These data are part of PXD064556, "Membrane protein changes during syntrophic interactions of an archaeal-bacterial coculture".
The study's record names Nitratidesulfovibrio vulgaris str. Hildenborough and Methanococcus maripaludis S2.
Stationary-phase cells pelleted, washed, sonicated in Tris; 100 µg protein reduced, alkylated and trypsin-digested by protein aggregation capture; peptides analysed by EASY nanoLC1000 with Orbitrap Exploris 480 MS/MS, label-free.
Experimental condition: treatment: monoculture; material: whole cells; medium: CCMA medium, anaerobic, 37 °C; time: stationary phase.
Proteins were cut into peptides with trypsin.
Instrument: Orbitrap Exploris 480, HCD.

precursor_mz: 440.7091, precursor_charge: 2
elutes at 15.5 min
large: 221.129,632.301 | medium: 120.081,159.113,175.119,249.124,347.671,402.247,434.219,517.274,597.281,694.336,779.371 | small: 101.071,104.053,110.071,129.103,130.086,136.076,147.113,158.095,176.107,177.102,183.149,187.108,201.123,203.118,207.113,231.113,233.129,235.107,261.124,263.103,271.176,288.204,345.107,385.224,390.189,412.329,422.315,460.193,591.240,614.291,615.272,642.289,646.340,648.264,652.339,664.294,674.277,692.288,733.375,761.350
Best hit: TFDDNIR
Confidence: 90%
Competing matches: none in contention
PTMs: none
Intensity explained: 70%
Backbone bonds with an ion: 6 of 6
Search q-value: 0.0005
Observed mass: 879.404 Da
Ions assigned: 175.12 is y1 | 288.20 is y2 | 402.25 is y3 | 517.27 is y4 | 632.30 is y5 | 779.37 is y6 | 390.19 is y6(2+) | 249.12 is b2 | 158.10 is y1-17 | 271.18 is y2-17 | 385.22 is y3-17 | 614.29 is y5-18 | 615.27 is y5-17 | 231.11 is b2-18 | 221.13 is a2 | 235.11 is int(FD-28) | 263.10 is int(FD) | 345.11 is int(DDN) | 120.08 is imm F